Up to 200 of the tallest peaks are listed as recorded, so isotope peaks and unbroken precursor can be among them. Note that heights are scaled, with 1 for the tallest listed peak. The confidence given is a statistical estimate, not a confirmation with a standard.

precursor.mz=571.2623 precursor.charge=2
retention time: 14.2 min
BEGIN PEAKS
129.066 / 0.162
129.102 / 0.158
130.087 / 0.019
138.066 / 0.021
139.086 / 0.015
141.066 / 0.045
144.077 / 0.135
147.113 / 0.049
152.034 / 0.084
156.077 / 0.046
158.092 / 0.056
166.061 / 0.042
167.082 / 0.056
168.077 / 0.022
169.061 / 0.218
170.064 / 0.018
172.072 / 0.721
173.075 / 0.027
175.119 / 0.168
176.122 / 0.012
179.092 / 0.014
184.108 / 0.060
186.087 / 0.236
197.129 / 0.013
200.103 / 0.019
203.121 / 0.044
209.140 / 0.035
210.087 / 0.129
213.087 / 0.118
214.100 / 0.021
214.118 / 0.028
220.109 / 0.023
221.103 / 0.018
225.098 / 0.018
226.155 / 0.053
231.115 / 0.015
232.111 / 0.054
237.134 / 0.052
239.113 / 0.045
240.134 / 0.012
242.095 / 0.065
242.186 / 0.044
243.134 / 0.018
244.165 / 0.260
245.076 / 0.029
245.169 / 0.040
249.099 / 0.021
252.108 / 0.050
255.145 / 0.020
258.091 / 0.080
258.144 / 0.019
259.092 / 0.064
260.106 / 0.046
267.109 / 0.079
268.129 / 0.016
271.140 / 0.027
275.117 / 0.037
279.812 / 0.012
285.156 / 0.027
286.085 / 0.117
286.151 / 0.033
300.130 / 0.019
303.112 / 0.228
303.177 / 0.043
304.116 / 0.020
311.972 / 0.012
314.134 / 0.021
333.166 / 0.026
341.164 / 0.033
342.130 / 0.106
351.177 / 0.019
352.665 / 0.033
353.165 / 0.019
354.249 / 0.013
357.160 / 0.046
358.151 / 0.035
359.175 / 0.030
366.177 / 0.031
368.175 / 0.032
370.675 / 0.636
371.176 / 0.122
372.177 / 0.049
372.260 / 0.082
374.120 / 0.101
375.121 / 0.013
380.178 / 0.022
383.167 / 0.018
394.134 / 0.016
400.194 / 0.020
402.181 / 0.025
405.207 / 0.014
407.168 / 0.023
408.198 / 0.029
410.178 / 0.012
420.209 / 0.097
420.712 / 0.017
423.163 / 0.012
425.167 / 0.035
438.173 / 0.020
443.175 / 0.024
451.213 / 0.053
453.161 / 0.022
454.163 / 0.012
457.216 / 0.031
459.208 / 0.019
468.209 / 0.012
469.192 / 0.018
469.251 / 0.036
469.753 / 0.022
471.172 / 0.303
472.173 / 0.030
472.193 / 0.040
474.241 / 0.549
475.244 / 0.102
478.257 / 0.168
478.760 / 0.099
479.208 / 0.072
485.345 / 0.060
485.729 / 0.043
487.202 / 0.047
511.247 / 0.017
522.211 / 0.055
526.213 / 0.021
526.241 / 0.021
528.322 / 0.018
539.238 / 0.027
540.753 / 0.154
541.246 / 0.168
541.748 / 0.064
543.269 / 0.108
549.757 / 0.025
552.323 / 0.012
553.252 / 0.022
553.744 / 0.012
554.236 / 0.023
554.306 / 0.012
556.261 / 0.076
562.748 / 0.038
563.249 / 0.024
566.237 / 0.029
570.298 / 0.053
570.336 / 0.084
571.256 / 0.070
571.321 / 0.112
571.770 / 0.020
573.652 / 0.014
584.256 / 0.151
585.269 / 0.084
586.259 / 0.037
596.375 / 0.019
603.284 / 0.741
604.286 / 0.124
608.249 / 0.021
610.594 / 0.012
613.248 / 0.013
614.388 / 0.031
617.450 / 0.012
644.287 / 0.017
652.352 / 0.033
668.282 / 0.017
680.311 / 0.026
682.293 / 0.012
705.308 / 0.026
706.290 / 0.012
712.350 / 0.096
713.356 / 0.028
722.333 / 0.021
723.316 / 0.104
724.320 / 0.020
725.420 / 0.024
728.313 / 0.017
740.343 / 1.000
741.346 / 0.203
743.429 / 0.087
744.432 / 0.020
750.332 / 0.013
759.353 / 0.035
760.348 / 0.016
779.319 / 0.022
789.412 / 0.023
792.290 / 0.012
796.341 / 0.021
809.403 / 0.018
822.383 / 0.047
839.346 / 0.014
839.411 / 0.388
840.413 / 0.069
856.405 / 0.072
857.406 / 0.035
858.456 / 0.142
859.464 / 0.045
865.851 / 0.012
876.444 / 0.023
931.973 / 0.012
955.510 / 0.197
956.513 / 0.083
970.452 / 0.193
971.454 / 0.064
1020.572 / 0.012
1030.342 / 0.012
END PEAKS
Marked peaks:
  144.077 a1
  158.092 y1-NH3
  172.072 b1
  173.075 b1 isotope
  175.119 y1
  176.122 y1 isotope
  203.121 internal MV-CO
  209.140 internal VH-CO
  231.115 internal MV
  237.134 internal VH
  239.113 internal HE-CO
  249.099 internal HE-H2O
  267.109 internal HE
  275.117 a2
  286.085 b2-NH3
  286.151 y2-NH3
  300.130 internal GNQ
  303.112 b2
  303.177 y2
  304.116 b2 isotope
  366.177 internal VHE
  368.175 internal MVH
  370.675 y6^2
  371.176 y6^2 isotope
  400.194 y3-NH3
  402.181 b3
  420.209 y7^2
  420.712 y7^2 isotope
  438.173 internal HEGN
  457.216 y4-NH3
  474.241 y4
  475.244 y4 isotope
  485.729 y8^2
  511.247 a4
  522.211 b4-NH3
  539.238 b4
  562.748 precursor-NH3^2
  563.249 precursor-NH3^2 isotope
  585.269 y5-H2O
  586.259 y5-NH3
  603.284 y5
  604.286 y5 isotope
  668.282 b5
  722.333 y6-H2O
  723.316 y6-NH3
  724.320 y6-NH3 isotope
  740.343 y6
  741.346 y6 isotope
  822.383 y7-NH3
  839.346 b7
  839.411 y7
  840.413 y7 isotope
  970.452 y8
  971.454 y8 isotope
Candidate sequences:
- (carb)-QMVHEGNQR (confidence 99%)
Chemical formula: C44H72N18O16S | Error: +0.5 ppm | Explained intensity: 50% | Bond coverage: 7 of 8 | Measured neutral mass: 1140.510 Da | Stretches of unproven order: G6-N7
Probably co-isolated: GQPDEELKPK, charge 2, m/z 570.80; its peaks: y1 147.113, b2 186.087, y2 244.165, y3 372.260, y4 485.345, y5 614.388, y6 743.429, y7 858.456, y8 955.510

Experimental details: The sample comes from Homo sapiens. The sample: clinical group: histologically normal; time: adult; material: CD4+ T cells; extract: basic reversed-phase peptide fractionation; method: basic reversed-phase fractionation, LTQ Orbitrap Elite; fraction: 03. Proteins were digested with trypsin. Dissociation method: HCD.